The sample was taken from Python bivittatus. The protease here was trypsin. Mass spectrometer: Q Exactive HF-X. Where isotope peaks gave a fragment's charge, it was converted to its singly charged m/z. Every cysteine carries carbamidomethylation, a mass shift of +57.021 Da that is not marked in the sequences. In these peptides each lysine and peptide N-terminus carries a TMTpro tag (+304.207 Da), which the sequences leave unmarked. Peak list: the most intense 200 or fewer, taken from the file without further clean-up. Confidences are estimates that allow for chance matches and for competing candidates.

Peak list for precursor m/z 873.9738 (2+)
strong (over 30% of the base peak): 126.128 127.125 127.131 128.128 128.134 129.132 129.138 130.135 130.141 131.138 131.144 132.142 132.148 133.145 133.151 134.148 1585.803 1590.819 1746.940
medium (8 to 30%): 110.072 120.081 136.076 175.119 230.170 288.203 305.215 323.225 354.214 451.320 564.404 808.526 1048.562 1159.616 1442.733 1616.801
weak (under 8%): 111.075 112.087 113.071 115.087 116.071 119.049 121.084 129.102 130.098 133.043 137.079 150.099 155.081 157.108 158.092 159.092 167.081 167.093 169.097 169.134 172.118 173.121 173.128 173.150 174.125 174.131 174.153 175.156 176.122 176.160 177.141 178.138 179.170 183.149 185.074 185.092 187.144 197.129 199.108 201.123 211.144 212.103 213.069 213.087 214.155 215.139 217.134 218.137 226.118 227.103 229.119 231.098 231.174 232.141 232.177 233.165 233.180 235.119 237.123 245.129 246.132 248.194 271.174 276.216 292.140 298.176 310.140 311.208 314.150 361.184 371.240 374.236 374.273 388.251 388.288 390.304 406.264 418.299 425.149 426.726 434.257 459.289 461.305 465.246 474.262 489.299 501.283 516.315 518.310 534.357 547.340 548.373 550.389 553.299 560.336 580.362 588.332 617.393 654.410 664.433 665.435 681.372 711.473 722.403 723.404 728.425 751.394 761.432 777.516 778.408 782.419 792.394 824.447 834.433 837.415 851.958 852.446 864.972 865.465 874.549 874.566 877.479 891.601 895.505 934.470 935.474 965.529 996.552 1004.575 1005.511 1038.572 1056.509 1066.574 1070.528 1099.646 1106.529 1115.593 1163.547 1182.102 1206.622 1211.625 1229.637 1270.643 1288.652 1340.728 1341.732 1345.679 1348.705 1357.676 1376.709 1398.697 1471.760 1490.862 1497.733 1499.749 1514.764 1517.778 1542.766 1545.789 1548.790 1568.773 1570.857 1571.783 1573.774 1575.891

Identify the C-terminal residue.
R, arginine.

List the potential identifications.
1. PGEYTLTYFPVR 0.99

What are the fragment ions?
Imm-R-NH3: 112.09
Imm-F: 120.08
Imm-F 13C: 121.08
tag reporter: 126.13
tag reporter: 127.13
tag reporter: 127.13
tag reporter: 128.13
tag reporter: 128.13
tag reporter: 129.13
tag reporter: 129.14
tag reporter: 130.14
tag reporter: 130.14
tag reporter: 131.14
tag reporter: 131.14
tag reporter: 132.14
tag reporter: 132.15
tag reporter: 133.15
tag reporter: 133.15
tag reporter: 134.15
Imm-Y: 136.08
Imm-Y 13C: 137.08
y1-H2O+: 157.11
y1-NH3+: 158.09
y1+: 175.12
y1+ 13C: 176.12
tag ion: 305.22
y3-NH3+: 354.21
y3+: 371.24
a1+: 374.27
b2+: 459.29
y4-NH3+: 501.28
y4+: 518.31
a3+: 560.34
b3+: 588.33
y5+: 681.37
a4+: 723.40
b4+: 751.39
y6+: 782.42
a5+: 824.45
b5-H2O+: 834.43
b5+: 852.45
p-H2O++: 864.97
y7+: 895.51
b6+: 965.53
y8+: 996.55
b7-H2O+: 1048.56
b7+: 1066.57
y9+: 1159.62
b8-H2O+: 1211.63
b8+: 1229.64
y10-H2O+: 1270.64
y10+: 1288.65
y11+: 1345.68
a9+: 1348.71
b9+: 1376.71
p+: 1746.94

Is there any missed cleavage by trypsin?
No missed sites.

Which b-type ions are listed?
b2, b3, b4, b5, b6, b7, b8 and b9.